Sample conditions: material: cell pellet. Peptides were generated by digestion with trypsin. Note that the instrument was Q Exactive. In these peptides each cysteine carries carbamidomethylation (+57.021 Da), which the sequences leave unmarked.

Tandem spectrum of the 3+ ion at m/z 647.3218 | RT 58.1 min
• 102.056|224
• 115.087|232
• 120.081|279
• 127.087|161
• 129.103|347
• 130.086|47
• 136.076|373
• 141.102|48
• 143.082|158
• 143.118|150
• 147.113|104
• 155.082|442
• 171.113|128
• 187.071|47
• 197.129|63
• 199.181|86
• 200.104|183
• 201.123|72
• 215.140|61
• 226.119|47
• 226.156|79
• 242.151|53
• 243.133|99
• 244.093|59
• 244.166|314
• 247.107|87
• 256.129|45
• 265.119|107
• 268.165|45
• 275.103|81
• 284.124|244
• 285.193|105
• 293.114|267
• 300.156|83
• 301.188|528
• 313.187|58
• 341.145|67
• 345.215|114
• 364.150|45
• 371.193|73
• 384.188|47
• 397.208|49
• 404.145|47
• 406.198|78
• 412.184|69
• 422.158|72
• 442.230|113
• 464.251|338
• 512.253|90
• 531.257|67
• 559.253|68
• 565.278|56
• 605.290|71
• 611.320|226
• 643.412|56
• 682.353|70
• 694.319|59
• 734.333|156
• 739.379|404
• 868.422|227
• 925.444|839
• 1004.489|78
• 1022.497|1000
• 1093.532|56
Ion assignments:
  147.113 y1 +K
  244.166 y2 +P
  301.188 y3 +G
  464.251 y4 +Y
  611.320 y5 +F
  682.353 y6 +A
  739.379 y7 +G
  868.422 y8 +E
  925.444 y9 +G
  1022.497 y10 +P
  1093.532 y11 +A
  143.082 b2 +AA
  200.104 b3 +G
  313.187 b4 +L
  442.230 b5 +E
  605.290 b6 +Y
  734.333 b7 +E
  129.103 y1-H2O
  130.086 y1-NH3
  226.156 y2-H2O
  1004.489 y10-H2O
  115.087 a2
  285.193 a4
  127.087 int PG-CO
  143.118 int GL-CO
  155.082 int PG
  171.113 int GL
  187.071 int GE
  215.140 int LE-CO
  226.119 int APG
  242.151 int AGL
  243.133 int LE
  244.093 int GEG
  265.119 int EY-CO
  275.103 int EY-H2O
  284.124 int PGE
  293.114 int EY
  300.156 int GLE
  341.145 int PGEG
  371.193 int AGLE
  404.145 int EYE-H2O
  406.198 int LEY
  412.184 int PGEGA
  422.158 int EYE
  559.253 int PGEGAF
  102.056 immonium E
  120.081 immonium F
  136.076 immonium Y
Suggested sequence: AAGLEYEIAPGEGAFYGPK
ID confidence: 99%
Alternative assignments: -
PTMs: none
Molecular formula: C90H130N20O28
Calculated mass: 1938.9363 Da
Precursor error: +3.7 ppm
Bonds covered: 17 of 18
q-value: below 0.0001
Stretches of unproven order: none